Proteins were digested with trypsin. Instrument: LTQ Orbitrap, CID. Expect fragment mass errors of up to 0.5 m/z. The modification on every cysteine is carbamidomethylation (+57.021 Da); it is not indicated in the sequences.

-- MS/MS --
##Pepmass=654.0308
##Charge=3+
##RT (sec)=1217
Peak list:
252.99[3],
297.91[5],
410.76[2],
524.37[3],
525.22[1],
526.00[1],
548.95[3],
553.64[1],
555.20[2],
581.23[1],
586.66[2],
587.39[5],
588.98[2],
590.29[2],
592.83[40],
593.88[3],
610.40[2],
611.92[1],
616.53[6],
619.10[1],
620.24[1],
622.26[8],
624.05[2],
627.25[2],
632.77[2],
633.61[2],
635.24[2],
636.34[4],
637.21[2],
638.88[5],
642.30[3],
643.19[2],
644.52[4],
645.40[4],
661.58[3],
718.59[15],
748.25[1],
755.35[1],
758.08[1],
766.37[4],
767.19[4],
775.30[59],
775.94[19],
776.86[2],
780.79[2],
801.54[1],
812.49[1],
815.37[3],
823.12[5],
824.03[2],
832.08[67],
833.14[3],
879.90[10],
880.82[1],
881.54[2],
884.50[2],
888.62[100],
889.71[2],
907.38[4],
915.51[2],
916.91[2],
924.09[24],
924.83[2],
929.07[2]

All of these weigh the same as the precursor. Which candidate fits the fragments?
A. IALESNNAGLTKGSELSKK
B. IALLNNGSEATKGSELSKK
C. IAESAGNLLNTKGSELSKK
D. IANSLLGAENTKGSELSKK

Which one? B, IALLNNGSEATKGSELSKK. Count of matched b and y ions: 8 for A, 13 for B, 8 for C and 7 for D.

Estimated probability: 99%
What each peak is:
592.83 → y17^3+
661.58 → y13^2+
718.59 → y14^2+
775.30 → y15^2+
832.08 → y16^2+
879.90 → y17-H2O^2+ or y17-NH3^2+
888.62 → y17^2+
924.09 → y18^2+